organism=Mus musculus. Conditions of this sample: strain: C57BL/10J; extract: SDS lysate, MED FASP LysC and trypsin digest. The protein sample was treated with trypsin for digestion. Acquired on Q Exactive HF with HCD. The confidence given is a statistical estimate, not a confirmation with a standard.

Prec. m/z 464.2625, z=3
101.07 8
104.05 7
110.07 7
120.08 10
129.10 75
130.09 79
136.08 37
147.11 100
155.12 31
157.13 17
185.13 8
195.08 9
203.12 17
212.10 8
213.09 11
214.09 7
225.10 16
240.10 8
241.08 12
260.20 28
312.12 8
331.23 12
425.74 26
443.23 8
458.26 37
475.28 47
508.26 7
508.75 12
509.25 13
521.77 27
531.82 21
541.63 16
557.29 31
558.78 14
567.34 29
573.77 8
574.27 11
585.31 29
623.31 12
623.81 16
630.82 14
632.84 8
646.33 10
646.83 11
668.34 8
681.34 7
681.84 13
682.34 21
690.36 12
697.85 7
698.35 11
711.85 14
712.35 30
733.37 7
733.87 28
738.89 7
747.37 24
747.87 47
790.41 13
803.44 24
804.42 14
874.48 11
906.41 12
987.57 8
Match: QEALVARYEALK
Estimated probability: 99%
PTMs: none; Intensity explained: 49%; Protein: Spectrin alpha chain, non-erythrocytic 1 (Sptan1, P16546); Protein positions: 759-770; Species: Mus musculus; Stretches of unproven order: Q1-E2, A6-E9
Matched peaks: 101.07: a1; 129.10: y1-18; 130.09: y1-17; 136.08: immonium Y; 147.11: y1; 157.13: internal-AL-28; 185.13: internal-AL; 240.10: b2-18; 241.08: b2-17; 260.20: y2; 312.12: b3-17; 331.23: y3; 425.74: y7^2+; 458.26: parent-18^3+; 475.28: y8^2+; 521.77: b9-18^2+; 531.82: y9^2+; 557.29: b10-18^2+; 567.34: y10^2+